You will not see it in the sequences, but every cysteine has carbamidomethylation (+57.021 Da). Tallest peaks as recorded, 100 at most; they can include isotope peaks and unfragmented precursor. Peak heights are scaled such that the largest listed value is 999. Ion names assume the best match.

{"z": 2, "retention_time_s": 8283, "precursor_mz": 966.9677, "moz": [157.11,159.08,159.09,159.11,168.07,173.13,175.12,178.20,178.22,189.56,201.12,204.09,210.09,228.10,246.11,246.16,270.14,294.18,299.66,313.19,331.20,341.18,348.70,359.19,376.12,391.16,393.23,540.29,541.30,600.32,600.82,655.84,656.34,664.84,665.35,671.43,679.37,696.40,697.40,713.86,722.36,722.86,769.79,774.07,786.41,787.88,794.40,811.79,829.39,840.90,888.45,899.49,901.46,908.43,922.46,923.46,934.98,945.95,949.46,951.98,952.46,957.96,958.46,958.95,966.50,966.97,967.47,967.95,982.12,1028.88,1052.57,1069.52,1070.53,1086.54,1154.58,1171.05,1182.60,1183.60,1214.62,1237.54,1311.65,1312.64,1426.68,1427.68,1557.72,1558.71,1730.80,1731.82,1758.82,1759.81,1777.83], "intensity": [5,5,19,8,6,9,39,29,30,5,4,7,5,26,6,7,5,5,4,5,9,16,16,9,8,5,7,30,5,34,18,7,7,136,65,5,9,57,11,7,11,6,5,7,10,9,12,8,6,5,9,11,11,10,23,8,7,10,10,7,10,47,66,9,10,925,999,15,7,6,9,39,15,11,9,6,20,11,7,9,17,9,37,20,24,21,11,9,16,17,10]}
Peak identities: 175.12 is y1 +R | 246.16 is y2 +A | 393.23 is y3 +F | 540.29 is y4 +F | 696.40 is y5 +R | 1086.54 is y8 +FQD | 600.32 is y9++ +L | 664.84 is y10++ +E | 722.36 is y11++ +D | 787.88 is y12++ +M | 159.08 is b2 +AS | 246.11 is b3 +S | 359.19 is b4 +I | 1237.54 is b11 | 1758.82 is b15 | 157.11 is y1-H2O | 679.37 is y5-NH3 | 794.40 is y6-NH3 | 922.46 is y7-NH3 | 1069.52 is y8-NH3 | 1182.60 is y9-NH3 | 1311.65 is y10-NH3 | 655.84 is y10-H2O++ | 656.34 is y10-NH3++ | 1426.68 is y11-NH3 | 713.86 is y11-NH3++ | 1557.72 is y12-NH3 | 228.10 is b3-H2O | 341.18 is b4-H2O | 829.39 is b8-H2O | 331.20 is a4 | 957.96 is prec-H2O++ | 958.46 is prec-NH3++ | 966.97 is prec++ | 173.13 is int(SI-CO) | 201.12 is int(SI) | 376.12 is int(MDE) | 391.16 is int(FQD) | 541.30 is y4 13C | 600.82 is y9++ 13C | 665.35 is y10++ 13C | 697.40 is y5 13C | 722.86 is y11++ 13C | 923.46 is y7-NH3 13C | 967.47 is prec++ 13C | 1070.53 is y8-NH3 13C | 1183.60 is y9-NH3 13C | 1427.68 is y11-NH3 13C | 1558.71 is y12-NH3 13C | 1759.81 is b15 13C
Hits:
1. ASSIMDELFQDRFFAR 0.99
Modifications: none
Elemental formula: C86H129N23O26S
Error: +0.4 ppm
Cleavages seen: 12 of 15
Protein match: Clusterin (CLU, A0A5F7ZJ02)
Protein's organism: Macaca mulatta
Stretches of unproven order: A1-S2, F9-D11

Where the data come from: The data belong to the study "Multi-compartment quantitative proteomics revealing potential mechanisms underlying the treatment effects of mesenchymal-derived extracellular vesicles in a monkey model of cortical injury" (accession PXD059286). The sample was prepared from Macaca mulatta. High Select depletion of abundant plasma proteins, detergent-cocktail extraction, precipitation and on-pellet trypsin digestion (SEPOD); nano-LC on 65 cm CSH C18 column, 180 min gradient, Orbitrap Fusion Lumos DDA, 240k MS1, HCD MS2 in Orbitrap. The sample: material: depleted plasma; health: cortical injury of primary motor cortex; time: 14 days after injury (before second infusion). enzyme=trypsin. The peptide ions were fragmented by HCD; the mass spectrometer was Orbitrap Fusion Lumos.